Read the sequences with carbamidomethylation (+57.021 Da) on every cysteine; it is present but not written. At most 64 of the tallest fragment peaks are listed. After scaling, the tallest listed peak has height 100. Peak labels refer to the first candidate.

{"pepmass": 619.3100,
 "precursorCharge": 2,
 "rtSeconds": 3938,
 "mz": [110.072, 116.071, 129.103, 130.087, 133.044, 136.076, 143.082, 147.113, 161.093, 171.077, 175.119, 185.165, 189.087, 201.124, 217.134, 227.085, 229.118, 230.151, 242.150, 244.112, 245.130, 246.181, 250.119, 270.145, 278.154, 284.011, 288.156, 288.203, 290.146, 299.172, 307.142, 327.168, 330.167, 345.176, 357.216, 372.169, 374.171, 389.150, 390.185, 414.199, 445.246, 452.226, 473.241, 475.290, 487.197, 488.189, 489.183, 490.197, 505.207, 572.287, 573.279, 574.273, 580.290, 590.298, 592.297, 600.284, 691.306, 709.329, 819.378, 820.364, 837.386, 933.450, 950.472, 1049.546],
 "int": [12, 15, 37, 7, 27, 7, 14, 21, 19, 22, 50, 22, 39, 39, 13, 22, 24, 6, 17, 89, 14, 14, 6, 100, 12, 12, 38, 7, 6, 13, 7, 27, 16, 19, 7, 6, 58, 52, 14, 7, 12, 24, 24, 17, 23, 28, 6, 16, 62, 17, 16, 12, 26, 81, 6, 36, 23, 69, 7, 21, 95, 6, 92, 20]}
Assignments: {"175.119": "y1 +R", "452.226": "y3 +YN", "580.290": "y4 +Q", "709.329": "y5 +Q[Deamidated]", "837.386": "y6 +Q", "950.472": "y7 +L", "1049.546": "y8 +V", "189.087": "b2 +ST", "288.156": "b3 +V", "820.364": "y6-NH3", "933.450": "y7-NH3", "171.077": "b2-H2O", "270.145": "b3-H2O", "161.093": "a2", "136.076": "imm Y"}
Best candidate: STVLQQ[Deamidated]QYNR
Estimated probability: 80%
Competing matches: anything else (prob. 20%)
Measured neutral mass: 1236.605 Da

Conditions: Sample: Homo sapiens. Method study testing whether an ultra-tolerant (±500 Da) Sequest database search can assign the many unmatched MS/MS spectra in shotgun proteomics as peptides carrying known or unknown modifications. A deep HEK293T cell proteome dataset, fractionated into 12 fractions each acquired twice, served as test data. Proteins were digested with trypsin. Method used for fragmentation: HCD.